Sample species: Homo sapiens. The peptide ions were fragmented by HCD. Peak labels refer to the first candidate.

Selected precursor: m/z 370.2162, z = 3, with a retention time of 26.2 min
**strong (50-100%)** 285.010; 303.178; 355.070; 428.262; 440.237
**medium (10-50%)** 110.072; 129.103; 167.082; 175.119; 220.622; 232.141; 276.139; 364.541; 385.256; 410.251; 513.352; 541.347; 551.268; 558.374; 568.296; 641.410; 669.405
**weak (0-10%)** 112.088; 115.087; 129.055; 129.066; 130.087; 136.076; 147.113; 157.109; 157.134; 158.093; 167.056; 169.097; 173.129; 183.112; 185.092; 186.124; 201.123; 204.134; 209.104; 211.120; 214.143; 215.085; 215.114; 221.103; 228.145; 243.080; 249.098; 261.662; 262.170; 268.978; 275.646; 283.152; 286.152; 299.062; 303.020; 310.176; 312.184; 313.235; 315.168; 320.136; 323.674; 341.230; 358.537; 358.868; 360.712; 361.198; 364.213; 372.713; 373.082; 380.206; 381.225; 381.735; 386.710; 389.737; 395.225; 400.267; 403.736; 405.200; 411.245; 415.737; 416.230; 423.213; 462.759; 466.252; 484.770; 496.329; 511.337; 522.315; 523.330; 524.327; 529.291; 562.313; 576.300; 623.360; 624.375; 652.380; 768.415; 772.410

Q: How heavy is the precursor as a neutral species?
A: Neutral mass = 3 × (m/z − 1.00728) = 1107.627 Da.

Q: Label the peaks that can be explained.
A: 110.072 imm(H) | 112.088 imm(R-NH3) | 129.066 internal AG | 157.109 y1-H2O | 158.093 y1-NH3 | 173.129 internal LS-CO | 175.119 y1 | 183.112 internal LS-H2O | 201.123 internal LS | 209.104 internal HA | 211.120 b2-NH3 | 215.114 y2-NH3 | 220.622 y4++ | 228.145 b2 | 232.141 y2 | 262.170 b5-H2O++ | 276.139 y5-NH3++ | 286.152 y3-NH3 | 303.178 y3 | 313.235 a3 | 341.230 b3 | 364.213 p-H2O+++ | 364.541 p-NH3+++ | 395.225 b7-NH3++ | 400.267 a4 | 403.736 b7++ | 410.251 b4-H2O | 423.213 y4-NH3 | 428.262 b4 | 440.237 y4 | 513.352 a5 | 541.347 b5 | 551.268 y5-NH3 | 568.296 y5 | 641.410 a6 | 652.380 b6-NH3 | 669.405 b6 | 768.415 y7

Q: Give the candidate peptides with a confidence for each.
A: RALSLQHAGR [0.99]

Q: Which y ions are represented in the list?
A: y1, y2, y3, y4, y5 and y7.

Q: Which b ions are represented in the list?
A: b2, b3, b4, b5, b6 and b7.